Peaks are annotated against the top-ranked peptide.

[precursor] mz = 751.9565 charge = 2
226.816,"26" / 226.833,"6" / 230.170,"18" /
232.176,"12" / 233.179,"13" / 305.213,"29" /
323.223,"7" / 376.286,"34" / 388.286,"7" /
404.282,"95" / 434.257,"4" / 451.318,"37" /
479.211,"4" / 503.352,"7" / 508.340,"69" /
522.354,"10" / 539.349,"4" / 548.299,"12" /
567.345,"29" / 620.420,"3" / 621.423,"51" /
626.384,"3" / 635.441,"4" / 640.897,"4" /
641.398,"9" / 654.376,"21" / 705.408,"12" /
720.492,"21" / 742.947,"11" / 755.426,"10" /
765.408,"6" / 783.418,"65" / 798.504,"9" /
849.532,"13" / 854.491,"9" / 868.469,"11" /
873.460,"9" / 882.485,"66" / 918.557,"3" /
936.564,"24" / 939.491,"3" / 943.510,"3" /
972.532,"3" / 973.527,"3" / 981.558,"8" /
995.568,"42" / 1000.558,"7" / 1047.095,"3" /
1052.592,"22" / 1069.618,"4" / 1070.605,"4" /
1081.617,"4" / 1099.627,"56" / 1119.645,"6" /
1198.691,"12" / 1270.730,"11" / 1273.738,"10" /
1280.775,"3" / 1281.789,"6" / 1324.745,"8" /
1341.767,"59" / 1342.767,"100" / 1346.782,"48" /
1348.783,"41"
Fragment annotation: 305.21 tag ion; 376.29 a1; 404.28 b1; 451.32 y1; 479.21 YSEV internal; 508.34 y2; 539.35 a2; 567.35 b2; 621.42 y3; 626.38 a3; 654.38 b3; 720.49 y4; 742.95 p-18^2; 755.43 a4; 765.41 b4-18; 783.42 b4; 849.53 y5; 854.49 a5; 882.49 b5; 918.56 y6-18; 936.56 y6; 995.57 b6; 1052.59 b7; 1081.62 y7-18; 1099.63 y7
Putative peptide: (+304.21)-VYSEVLGK(+304.21) (very high, 99%)
Calculated mass: 1501.9001 Da
Precursor error: -1.1 ppm
Explained intensity: 58%
Backbone bonds with an ion: 7 of 7
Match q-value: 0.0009
From protein: N-acetyltransferase domain-containing protein (Bd2465, Q6MKD4)
Residues: 32-39
Precursor neutral mass: 1501.898 Da
Order taken from the database: none
Probable co-eluting peptide: (+304.21)-VVSDYLAK(+304.21) (2+, m/z 751.96): 503.35 b2; 522.35 y2; 635.44 y3; 705.41 b4; 798.50 y4; 868.47 b5; 981.56 b6; 1000.56 y6

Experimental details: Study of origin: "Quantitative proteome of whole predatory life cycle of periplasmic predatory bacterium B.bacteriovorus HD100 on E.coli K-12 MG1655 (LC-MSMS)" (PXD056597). The sample is from Bdellovibrio bacteriovorus HD100. Conditions of this sample: strain: HD100 and K-12 MG1655; material: cell pellet; genotype: wild type; medium: Ca/HEPES buffer. For digestion, trypsin was used. Instrument = Orbitrap Fusion Lumos.